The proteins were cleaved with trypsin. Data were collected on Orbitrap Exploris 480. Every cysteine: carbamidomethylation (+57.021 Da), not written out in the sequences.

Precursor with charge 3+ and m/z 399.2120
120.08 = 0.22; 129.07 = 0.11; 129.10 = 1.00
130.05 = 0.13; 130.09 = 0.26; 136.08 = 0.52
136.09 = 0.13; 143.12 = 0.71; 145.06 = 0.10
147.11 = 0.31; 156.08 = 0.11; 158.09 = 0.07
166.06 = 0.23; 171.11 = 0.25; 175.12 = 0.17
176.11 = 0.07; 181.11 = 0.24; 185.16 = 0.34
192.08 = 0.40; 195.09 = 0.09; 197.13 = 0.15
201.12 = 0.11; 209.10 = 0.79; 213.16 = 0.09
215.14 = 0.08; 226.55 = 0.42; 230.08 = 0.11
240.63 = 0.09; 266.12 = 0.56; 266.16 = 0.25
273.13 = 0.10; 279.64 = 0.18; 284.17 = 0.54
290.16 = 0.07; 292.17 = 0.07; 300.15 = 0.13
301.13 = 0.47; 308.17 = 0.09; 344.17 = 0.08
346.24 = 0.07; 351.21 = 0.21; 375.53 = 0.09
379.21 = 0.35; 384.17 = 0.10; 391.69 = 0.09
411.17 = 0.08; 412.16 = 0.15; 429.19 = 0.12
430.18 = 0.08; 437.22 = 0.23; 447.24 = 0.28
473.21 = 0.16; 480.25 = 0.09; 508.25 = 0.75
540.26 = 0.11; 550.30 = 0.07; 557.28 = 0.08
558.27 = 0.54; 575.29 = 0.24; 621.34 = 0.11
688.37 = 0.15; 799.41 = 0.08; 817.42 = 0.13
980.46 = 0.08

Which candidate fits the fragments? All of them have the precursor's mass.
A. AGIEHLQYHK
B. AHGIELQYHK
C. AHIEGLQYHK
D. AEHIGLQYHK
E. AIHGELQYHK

B, sequence AHGIELQYHK.

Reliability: 0.99
Fragment assignments: [(129.10, "y1-H2O"), (209.10, "b2"), (508.25, "b5"), (143.12, "internal GI-CO"), (266.12, "b3"), (558.27, "y4-NH3"), (284.17, "y2"), (136.08, "imm. Y"), (301.13, "internal YH"), (379.21, "b4"), (147.11, "y1"), (447.24, "y3"), (130.09, "y1-NH3"), (171.11, "internal GI"), (266.16, "y2-H2O"), (181.11, "a2"), (575.29, "y4"), (437.22, "internal HGIE"), (351.21, "a4"), (279.64, "y4-NH3 2+"), (688.37, "y5"), (300.15, "internal GIE"), (817.42, "y6"), (429.19, "internal QYH"), (621.34, "b6"), (273.13, "internal YH-CO"), (195.09, "internal HG"), (308.17, "internal HGI"), (480.25, "a5"), (375.53, "y9 3+"), (557.28, "y4-H2O"), (799.41, "y6-H2O")]